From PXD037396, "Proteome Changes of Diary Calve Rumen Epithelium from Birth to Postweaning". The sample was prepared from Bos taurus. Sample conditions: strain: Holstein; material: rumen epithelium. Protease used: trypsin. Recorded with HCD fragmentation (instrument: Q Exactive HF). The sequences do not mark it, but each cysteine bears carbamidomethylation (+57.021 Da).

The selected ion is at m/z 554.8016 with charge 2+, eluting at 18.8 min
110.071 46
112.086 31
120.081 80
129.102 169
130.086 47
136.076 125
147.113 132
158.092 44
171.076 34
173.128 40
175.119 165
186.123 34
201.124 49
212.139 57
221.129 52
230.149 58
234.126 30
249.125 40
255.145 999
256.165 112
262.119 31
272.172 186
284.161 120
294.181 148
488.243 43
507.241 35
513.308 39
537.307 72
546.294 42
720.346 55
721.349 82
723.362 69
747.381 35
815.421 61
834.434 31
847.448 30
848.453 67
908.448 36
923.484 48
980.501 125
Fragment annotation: 147.113 (y1) | 294.181 (y2) | 723.362 (y6) | 923.484 (y8) | 980.501 (y9) | 186.123 (b2) | 815.421 (b8) | 129.102 (y1-18) | 130.086 (y1-17) | 255.145 (b3-18) | 546.294 (prec-17^2) | 173.128 (int SL-28) | 201.124 (int SL) | 120.081 (immonium F)
Matches: {"KGSLSVNEFK": "secure"}
Molecular formula: C49H81N13O16 | Calculated mass: 1107.5924 Da | Precursor error: -3.4 ppm | Intensity explained: 55% | Bonds covered: 5 of 9 | From protein: Protein S100-A13 (S100A13, P79342) | Position in protein: 30-39 | Order taken from the database: S3-L4, S5-E8